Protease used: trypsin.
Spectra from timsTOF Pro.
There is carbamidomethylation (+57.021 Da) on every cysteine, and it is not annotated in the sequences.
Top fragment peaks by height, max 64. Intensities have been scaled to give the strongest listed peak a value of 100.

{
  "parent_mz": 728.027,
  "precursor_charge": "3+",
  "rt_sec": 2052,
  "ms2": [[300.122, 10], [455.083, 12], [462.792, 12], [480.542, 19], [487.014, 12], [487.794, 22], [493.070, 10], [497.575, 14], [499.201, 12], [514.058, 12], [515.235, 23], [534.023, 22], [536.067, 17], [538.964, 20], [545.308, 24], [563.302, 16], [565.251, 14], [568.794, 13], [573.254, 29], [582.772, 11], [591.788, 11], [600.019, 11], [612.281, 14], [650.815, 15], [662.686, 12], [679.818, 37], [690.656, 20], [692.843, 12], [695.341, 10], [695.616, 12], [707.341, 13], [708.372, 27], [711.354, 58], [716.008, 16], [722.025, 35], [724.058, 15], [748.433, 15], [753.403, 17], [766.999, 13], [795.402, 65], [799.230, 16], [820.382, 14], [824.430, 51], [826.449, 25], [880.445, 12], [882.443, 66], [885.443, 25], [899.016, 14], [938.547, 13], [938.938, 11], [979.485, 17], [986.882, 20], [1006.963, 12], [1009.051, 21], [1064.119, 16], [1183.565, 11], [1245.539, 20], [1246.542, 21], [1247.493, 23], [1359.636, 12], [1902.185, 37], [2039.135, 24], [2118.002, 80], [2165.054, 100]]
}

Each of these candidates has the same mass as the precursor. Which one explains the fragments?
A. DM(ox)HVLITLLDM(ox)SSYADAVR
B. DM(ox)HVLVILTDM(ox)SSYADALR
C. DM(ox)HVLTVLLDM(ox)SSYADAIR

Answer: B

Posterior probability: 0.99
Fragment assignments: b4 499.201, y9(2+) 515.235, y5 545.308, b5 612.281, b11(2+) 650.815, y12(2+) 679.818, y6 708.372, b6 711.354, precursor-H2O(3+) 722.025, y7 795.402, b7 824.430, y8 882.443, b17-H2O(2+) 938.938, y11 1245.539, y11 13C 1246.542